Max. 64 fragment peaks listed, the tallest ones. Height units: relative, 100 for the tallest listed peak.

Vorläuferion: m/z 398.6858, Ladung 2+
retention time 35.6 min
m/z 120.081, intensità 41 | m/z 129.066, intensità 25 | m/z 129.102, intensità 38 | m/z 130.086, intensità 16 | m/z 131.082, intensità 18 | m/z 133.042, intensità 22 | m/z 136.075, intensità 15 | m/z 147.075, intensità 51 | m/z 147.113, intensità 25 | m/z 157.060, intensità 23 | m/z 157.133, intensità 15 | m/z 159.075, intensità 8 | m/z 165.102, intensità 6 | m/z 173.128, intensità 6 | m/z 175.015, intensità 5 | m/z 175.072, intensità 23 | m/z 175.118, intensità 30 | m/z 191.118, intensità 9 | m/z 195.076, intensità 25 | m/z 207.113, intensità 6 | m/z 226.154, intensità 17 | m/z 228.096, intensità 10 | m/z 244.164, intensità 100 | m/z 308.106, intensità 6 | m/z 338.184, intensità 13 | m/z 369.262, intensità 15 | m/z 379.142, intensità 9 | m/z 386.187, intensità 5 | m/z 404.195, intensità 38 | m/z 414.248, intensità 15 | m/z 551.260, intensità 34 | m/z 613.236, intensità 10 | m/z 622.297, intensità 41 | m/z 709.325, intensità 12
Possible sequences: {"SSAFC[+57.0215]PK": 0.99}
Modifications: carbamidomethylation on C5
Molecular formula: C34H53N9O11S
Calculated monoisotopic mass: 795.3585 Da
Share of listed intensity explained: 73%
Bonds covered: 6 of 6
Taxon: Rattus norvegicus
Neutral mass: 795.357 Da
Assignments:
120.08 imm. F
129.10 y1-H2O
130.09 y1-NH3
131.08 int SA-CO
133.04 imm. C(cam)
147.08 a2
147.11 y1
157.06 b2-H2O
159.08 int SA
175.07 b2
226.15 y2-H2O
228.10 b3-H2O
244.16 y2
308.11 int FC[+57.0215]
379.14 int AFC[+57.0215]
404.20 y3
551.26 y4
622.30 y5
709.33 y6

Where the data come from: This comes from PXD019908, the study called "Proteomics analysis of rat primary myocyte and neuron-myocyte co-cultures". The sample is from Rattus norvegicus. Protein digestion was performed with trypsin. Mass spectrometer: Q Exactive.